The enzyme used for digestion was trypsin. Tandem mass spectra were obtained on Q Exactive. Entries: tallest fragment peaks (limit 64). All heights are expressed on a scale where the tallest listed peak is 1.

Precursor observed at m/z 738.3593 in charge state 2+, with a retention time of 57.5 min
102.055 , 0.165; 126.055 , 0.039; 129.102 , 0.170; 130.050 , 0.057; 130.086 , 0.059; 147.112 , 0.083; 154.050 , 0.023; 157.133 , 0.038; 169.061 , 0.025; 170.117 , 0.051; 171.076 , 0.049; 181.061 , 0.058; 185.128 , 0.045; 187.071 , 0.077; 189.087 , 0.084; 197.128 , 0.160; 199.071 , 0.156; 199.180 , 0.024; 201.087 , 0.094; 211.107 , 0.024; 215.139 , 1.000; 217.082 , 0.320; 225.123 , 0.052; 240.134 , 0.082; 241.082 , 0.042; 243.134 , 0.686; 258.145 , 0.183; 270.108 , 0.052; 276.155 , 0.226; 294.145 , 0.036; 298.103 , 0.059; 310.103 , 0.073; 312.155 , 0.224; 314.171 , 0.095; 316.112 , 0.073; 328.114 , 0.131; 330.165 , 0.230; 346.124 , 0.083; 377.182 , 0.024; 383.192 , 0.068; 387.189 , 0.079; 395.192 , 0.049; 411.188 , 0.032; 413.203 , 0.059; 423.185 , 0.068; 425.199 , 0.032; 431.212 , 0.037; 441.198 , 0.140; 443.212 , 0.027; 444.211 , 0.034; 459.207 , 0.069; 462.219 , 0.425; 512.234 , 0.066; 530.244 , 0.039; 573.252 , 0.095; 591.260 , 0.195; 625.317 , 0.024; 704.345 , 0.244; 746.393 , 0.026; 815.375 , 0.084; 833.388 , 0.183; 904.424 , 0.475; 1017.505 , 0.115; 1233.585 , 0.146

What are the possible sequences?
IESEIAELEGEEK (prob. 99%)

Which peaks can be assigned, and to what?
imm(E) at 102.055, y(1)-H2O at 129.102, y(1)-NH3 at 130.086, y(1) at 147.112, internal IA-CO at 157.133, internal EG-H2O at 169.061, internal IA at 185.128, internal EG at 187.071, internal ES-CO at 189.087, internal ES-H2O at 199.071, internal AE at 201.087, a(2) at 215.139, internal ES at 217.082, b(2)-H2O at 225.123, b(2) at 243.134, y(2)-H2O at 258.145, y(2) at 276.155, internal EGE-H2O at 298.103, b(3)-H2O at 312.155, internal EIA at 314.171, internal EGE at 316.112, internal ESE-H2O at 328.114, b(3) at 330.165, internal ESE at 346.124, y(3)-H2O at 387.189, a(4) at 431.212, b(4)-H2O at 441.198, internal EIAE at 443.212, y(4)-H2O at 444.211, b(4) at 459.207, y(4) at 462.219, y(5)-H2O at 573.252, y(5) at 591.260, b(6)-H2O at 625.317, y(6) at 704.345, y(7)-H2O at 815.375, y(7) at 833.388, y(8) at 904.424, y(9) at 1017.505, y(11) at 1233.585

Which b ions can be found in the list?
b2, b3 and b4.